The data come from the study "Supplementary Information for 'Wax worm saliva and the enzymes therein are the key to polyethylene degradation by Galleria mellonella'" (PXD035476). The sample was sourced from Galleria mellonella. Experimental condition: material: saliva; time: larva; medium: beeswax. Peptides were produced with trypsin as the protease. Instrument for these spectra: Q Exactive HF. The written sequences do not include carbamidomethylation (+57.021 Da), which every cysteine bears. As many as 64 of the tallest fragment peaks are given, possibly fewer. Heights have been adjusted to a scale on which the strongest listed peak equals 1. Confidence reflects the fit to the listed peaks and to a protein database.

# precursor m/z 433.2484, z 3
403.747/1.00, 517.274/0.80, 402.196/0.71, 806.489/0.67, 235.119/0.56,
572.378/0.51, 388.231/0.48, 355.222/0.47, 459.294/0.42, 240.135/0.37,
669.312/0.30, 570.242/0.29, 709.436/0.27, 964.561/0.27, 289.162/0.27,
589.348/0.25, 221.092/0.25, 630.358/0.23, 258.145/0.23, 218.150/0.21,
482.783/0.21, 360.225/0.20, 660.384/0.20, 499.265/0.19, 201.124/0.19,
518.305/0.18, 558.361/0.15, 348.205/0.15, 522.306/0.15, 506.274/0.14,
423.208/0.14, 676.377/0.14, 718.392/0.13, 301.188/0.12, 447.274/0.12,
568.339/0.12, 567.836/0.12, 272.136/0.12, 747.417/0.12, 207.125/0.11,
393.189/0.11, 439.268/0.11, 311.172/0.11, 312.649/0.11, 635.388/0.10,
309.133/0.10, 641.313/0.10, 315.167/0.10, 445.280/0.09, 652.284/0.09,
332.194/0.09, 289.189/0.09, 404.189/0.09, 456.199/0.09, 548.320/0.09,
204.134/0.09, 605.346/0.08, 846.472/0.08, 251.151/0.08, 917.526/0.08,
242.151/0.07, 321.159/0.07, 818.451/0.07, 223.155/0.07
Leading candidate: YGISAPHIVAAAK
Confidence: confident, 99%
Molecular formula: C60H96N16O16
Mass error: +3.3 ppm
Bond coverage: 11 of 12
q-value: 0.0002
Residues the ladder does not order: A12-K13
Fragment matches: 218.150 -> y2; 289.189 -> y3; 360.225 -> y4; 459.294 -> y5; 572.378 -> y6; 709.436 -> y7; 355.222 -> y7++; 806.489 -> y8; 403.747 -> y8++; 439.268 -> y9++; 964.561 -> y10; 482.783 -> y10++; 567.836 -> y12++; 221.092 -> b2; 201.124 -> y2-NH3; 240.135 -> int GIS-H2O; 242.151 -> int VAA; 258.145 -> int GIS; 348.205 -> int PHI; 393.189 -> int SAPH; 447.274 -> int PHIV; 589.348 -> int PHIVAA; 568.339 -> y12++ isotope